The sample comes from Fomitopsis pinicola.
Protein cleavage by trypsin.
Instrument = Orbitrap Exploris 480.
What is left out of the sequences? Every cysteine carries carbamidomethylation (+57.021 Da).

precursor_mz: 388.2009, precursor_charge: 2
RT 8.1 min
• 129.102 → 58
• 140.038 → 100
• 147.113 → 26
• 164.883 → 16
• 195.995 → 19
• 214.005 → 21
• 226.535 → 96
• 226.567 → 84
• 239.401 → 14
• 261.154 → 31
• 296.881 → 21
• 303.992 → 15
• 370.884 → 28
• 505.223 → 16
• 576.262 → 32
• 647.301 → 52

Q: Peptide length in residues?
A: 8 residues long.

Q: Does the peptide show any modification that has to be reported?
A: Negative.

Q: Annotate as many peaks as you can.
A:
147.113	y1+
261.154	y3+
505.223	y5+
576.262	y6+
647.301	y7+
129.102	y1-H2O+

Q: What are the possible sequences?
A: KAAEDGGK (confidence 99%)

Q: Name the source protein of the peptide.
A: Large ribosomal subunit protein uL3 (DAEQUDRAFT_706973, A0A165S6Q8, Daedalea quercina), residues 136 to 143; the same sequence is also encoded elsewhere (other genes: 1).

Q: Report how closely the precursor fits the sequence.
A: The error is +0.1 ppm relative to the theoretical m/z of 388.2009.

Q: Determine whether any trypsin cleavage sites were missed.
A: Number missed: 1, directly after K1.

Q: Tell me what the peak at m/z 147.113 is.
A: The ion y1+ gives the peak at m/z 147.113; it corresponds to the last residue (K), charge 1+.